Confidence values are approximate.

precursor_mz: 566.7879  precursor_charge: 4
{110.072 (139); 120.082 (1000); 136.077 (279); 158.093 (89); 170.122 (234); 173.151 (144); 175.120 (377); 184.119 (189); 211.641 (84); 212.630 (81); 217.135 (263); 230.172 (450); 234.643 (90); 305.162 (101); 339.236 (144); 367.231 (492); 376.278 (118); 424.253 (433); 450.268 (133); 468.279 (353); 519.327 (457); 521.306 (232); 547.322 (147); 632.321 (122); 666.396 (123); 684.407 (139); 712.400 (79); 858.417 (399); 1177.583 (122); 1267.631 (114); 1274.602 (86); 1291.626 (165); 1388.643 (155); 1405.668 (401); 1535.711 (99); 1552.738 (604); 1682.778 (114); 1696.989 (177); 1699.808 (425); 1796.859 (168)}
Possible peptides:
- [TMT6plex]-HTPFFNNYRPQ[Deamidated]FYFR, probability 98%
Calculated mass: 2263.1166 Da; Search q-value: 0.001; Taxon: Cupriavidus necator; Order taken from the database: Y8-R9, P10-Q11, F12-F14
Interpreted peaks: [(175.120, "y1+"), (632.321, "y4+"), (858.417, "y6+"), (1177.583, "y8+"), (1291.626, "y9+"), (1405.668, "y10+"), (1552.738, "y11+"), (1699.808, "y12+"), (1796.859, "y13+"), (367.231, "b1+"), (184.119, "b1++"), (468.279, "b2+"), (234.643, "b2++"), (712.400, "b4+"), (158.093, "y1-NH3+"), (305.162, "y2-NH3+"), (1274.602, "y9-NH3+"), (1388.643, "y10-NH3+"), (1535.711, "y11-NH3+"), (1682.778, "y12-NH3+"), (450.268, "b2-H2O+"), (547.322, "b3-H2O+"), (339.236, "a1+"), (684.407, "a4+"), (110.072, "immonium H"), (120.082, "immonium F"), (136.077, "immonium Y"), (230.172, "tag ion")]

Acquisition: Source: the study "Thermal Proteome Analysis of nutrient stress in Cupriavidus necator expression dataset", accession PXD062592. The analysed material came from Cupriavidus necator H16. The digestion used trypsin. What were the spectra measured on? Q Exactive. Where isotope peaks gave a fragment's charge, it was converted to its singly charged m/z.